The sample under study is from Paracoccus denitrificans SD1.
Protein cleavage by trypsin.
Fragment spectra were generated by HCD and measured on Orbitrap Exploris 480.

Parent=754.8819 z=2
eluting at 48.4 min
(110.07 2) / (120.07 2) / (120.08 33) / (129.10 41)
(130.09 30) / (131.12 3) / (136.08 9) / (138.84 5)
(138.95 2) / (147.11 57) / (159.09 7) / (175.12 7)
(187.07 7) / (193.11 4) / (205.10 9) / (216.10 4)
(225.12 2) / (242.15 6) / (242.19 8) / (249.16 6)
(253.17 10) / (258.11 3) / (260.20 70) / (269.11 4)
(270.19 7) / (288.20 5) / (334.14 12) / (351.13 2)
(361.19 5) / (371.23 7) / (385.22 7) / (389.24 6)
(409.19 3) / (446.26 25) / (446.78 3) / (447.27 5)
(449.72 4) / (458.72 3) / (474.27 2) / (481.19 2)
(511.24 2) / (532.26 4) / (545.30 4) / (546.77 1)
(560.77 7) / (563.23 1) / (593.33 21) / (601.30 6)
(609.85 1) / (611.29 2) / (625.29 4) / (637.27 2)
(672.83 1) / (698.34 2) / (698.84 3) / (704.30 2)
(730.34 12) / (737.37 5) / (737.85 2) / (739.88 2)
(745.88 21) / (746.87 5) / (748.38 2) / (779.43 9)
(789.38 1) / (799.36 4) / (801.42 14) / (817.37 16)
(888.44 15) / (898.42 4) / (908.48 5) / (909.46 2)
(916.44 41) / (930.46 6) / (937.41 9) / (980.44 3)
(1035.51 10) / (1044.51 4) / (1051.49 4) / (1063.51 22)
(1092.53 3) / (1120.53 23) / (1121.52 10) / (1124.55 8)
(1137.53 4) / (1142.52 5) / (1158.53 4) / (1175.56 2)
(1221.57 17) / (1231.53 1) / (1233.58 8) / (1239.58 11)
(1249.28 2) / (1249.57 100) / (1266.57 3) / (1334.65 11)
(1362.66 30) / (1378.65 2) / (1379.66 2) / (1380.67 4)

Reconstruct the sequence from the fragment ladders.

For the precursor at m/z 754.8819 in charge state 2+, the neutral mass is 1507.749 Da.

y ladder, starting at 19.018 for water plus a proton, read from the C-terminus:
y1 147.11: +128.09 = K
y2 260.20: +113.09 = L/I
y3 389.24: +129.04 = E
y4 446.26: +57.02 = G
y5 593.33: +147.07 = F
y7 779.43: +186.10 = a mass that would fit S + V
y8 908.48: +129.05 = E
y10 1124.55: +216.07 = a mass that would fit D + T, or E + S
y11 1239.58: +115.03 = D
From the final y ion to the full peptide (MH+): 269.18 = a mass that would fit L/I + R

b series | from N-terminus | start H+ (1.007):
b2 270.19: +269.18 = a mass that would fit L/I + R
b3 385.22: +115.03 = D
b5 601.30: +216.08 = a mass that would fit C + L/I, or D + T, or E + S
b6 730.34: +129.04 = E
b7 817.37: +87.03 = S
b8 916.44: +99.07 = V
b9 1063.51: +147.07 = F
b10 1120.53: +57.02 = G
b11 1249.57: +129.04 = E
b12 1362.66: +113.09 = L/I
From the last b ion to the whole peptide (MH+ - H2O): 128.09 = K

Reading, N- to C-terminus: <269.18>D<216.08>ESVFGELK (unresolved stretches are given as masses). Leu and Ile weigh the same, so both are written L.

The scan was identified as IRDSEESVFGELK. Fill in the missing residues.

The gap of 269.18 is IR, calculated 269.185.
The gap of 216.08 is SE, calculated 216.075.
The peptide's calculated mass is 1507.752 Da.

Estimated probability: 0.99
Fragment ions: imm(F) = 120.08, y1-H2O = 129.10, y1-NH3 = 130.09, y1 = 147.11, int. GE = 187.07, y2-H2O = 242.19, b2-NH3 = 253.17, y2 = 260.20, b2 = 270.19, int. FGE = 334.14, y3-H2O = 371.23, b3 = 385.22, y3 = 389.24, b7^2 = 409.19, y4 = 446.26, b8-H2O^2 = 449.72, b8^2 = 458.72, b9^2 = 532.26, b10^2 = 560.77, y5 = 593.33, b5 = 601.30, y11-H2O^2 = 611.29, b11^2 = 625.29, b12-H2O^2 = 672.83, y12^2 = 698.34, y12^2 iso1 = 698.84, b6 = 730.34, precursor-H2O^2 = 745.88, y7 = 779.43, a7 = 789.38, b7-H2O = 799.36, b7 = 817.37, a8 = 888.44, b8-H2O = 898.42, y8 = 908.48, b8 = 916.44, a9 = 1035.51, b9 = 1063.51, a10 = 1092.53, b10 = 1120.53, y10 = 1124.55, y11-H2O = 1221.57, y11 = 1239.58, b11 = 1249.57, a12 = 1334.65, b12 = 1362.66, y12-NH3 = 1378.65, y12-NH3 iso1 = 1379.66
Probable co-eluting peptide: FGFNNEGAQAIADR, charge 2, m/z 755.36; its peaks: y1 = 175.12, b2 = 205.10, y3 = 361.19, y4 = 474.27, y5 = 545.30, y8 = 801.42, y9 = 930.46, y10 = 1044.51